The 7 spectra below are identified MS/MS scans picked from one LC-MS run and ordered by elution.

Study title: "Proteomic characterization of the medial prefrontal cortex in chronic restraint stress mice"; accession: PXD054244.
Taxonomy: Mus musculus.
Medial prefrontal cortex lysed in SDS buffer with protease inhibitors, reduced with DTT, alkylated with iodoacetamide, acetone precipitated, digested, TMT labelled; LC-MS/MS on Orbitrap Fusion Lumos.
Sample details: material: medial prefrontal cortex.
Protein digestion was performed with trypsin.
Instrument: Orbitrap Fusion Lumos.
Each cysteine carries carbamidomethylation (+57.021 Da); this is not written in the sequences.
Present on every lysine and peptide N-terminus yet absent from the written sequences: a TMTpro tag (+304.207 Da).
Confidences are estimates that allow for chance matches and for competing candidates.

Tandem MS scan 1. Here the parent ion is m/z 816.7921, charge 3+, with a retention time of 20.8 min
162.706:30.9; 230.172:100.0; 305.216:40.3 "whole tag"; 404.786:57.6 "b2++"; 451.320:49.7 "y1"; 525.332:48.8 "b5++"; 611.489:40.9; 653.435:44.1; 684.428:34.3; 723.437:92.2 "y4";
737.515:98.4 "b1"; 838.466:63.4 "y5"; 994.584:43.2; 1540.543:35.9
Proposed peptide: KAPGSTSGTSQDGNTK
Probability correct: 90%
Alternative assignments: nothing close

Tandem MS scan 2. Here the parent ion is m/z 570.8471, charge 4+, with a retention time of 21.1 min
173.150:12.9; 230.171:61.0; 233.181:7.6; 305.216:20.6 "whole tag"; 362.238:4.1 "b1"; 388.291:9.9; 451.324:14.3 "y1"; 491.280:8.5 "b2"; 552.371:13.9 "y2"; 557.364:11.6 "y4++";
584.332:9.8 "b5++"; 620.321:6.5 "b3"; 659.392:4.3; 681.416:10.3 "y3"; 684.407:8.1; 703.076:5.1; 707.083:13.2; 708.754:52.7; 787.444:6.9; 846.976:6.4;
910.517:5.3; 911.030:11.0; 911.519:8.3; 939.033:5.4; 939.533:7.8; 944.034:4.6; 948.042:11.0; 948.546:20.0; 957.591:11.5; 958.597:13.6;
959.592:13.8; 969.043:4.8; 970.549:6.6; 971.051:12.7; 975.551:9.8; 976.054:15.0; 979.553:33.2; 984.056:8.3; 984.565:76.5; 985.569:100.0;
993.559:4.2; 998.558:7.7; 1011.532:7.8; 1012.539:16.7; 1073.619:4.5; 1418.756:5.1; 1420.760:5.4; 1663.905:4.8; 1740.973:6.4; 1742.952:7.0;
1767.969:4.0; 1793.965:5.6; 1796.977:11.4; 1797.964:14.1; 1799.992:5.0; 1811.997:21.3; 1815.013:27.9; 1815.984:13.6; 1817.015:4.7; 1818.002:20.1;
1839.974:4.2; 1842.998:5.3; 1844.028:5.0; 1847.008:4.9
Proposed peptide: GEEKDKETK
Probability correct: 90%
Alternative assignments: nothing close

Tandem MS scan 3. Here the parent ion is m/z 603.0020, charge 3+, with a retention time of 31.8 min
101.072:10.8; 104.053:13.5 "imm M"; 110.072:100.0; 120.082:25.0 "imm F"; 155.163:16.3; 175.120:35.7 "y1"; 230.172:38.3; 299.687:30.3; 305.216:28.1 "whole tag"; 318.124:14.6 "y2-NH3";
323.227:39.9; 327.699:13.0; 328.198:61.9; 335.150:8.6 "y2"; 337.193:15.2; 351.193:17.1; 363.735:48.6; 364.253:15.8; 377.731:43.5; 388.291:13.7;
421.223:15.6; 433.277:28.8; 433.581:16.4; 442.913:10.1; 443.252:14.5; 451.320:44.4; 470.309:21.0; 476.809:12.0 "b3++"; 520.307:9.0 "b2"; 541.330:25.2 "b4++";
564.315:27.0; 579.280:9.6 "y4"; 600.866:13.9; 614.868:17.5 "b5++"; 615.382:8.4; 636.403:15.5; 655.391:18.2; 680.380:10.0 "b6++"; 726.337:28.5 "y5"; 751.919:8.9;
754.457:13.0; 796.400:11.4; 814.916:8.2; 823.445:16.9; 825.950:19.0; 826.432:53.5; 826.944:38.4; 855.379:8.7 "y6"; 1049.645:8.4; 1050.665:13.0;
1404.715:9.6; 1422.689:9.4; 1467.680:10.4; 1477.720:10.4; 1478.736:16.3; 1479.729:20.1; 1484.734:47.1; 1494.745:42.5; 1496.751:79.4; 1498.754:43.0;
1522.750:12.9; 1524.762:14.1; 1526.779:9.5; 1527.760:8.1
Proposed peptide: TNKEFMLCR
Probability correct: 90%
Alternative assignments: nothing close

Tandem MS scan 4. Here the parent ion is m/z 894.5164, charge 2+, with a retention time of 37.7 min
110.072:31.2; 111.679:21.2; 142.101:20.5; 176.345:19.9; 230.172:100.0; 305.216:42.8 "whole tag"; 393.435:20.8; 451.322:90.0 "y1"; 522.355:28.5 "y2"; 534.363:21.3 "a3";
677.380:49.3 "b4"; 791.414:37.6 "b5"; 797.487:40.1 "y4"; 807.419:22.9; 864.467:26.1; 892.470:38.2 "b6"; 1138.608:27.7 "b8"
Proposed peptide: SGIDNTVFQAK
Probability correct: 99%
Alternative assignments: nothing close

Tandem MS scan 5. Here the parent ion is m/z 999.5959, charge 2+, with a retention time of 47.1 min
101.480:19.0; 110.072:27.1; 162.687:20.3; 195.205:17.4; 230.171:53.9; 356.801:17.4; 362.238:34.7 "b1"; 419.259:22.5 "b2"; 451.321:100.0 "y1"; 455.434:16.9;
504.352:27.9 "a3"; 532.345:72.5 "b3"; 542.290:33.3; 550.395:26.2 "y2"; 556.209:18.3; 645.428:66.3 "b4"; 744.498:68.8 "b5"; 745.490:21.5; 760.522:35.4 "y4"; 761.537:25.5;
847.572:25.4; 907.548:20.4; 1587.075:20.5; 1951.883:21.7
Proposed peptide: GGLIVYEDSPLVK
Probability correct: 99%
Alternative assignments: nothing close

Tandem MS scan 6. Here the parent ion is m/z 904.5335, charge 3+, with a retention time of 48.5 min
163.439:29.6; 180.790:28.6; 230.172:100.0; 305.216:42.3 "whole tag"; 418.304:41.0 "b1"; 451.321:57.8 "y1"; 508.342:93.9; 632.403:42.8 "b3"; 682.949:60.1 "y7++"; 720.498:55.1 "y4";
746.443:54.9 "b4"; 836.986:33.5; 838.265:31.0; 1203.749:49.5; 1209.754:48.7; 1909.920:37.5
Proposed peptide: LVDNIFPEDPKDGLVK
Probability correct: 90%
Alternative assignments: nothing close

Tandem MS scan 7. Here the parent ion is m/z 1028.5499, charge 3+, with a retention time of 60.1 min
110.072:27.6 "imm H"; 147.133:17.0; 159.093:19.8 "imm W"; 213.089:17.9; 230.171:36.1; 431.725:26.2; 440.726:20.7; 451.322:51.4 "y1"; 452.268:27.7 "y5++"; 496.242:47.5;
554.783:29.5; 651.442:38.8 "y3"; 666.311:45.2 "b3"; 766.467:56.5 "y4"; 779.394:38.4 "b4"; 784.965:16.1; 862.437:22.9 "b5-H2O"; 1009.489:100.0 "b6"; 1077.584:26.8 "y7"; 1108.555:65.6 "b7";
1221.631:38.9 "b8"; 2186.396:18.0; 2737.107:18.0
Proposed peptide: DMDLTEVITGTLWNLSSHDSIK
Probability correct: 90%
Alternative assignments: nothing close